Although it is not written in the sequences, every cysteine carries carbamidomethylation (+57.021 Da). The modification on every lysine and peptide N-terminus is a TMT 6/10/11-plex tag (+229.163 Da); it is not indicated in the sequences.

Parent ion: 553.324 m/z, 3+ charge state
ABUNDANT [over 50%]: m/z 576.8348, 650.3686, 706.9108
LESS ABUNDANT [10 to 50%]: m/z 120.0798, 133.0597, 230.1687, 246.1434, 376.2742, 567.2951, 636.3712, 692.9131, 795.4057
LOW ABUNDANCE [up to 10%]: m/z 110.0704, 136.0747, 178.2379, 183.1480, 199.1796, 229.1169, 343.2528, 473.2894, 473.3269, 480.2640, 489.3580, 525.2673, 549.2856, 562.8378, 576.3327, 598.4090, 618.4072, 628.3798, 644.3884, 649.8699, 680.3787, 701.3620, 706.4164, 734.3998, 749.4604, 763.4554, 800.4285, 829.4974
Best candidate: SYSLDKFIIN
Confidence: near certain
PTMs: only the fixed ones | Chemical formula: C72[13C]8H126N14[15N]2O21 | Share of listed intensity explained: 67% | Bond coverage: 8 of 9 | Source protein: 11-beta-hydroxysteroid dehydrogenase 1 (HSD11B1, A0ABI7W8E6) | Position in protein: 283-292 | Protein's organism: Felis catus | Observed mass: 1656.950 Da | Order taken from the database: S1-Y2
Matched peaks: b7++ at 650.3686, b6++ at 576.8348, b8++ at 706.9108, immonium F at 120.0798, intact tag at 230.1687, y1 at 133.0597, b5 at 795.4057, b3 at 567.2951, y2 at 246.1434, immonium Y at 136.0747, internal-DK at 473.2894, b2 at 480.2640, b3-H2O at 549.2856, y2-NH3 at 229.1169, b4 at 680.3787, b9++ at 763.4554

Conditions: Biological source: Felis catus. Sample details: material: kidney cortex. Digested with trypsin. Measurements were performed with Orbitrap Fusion Lumos as the instrument.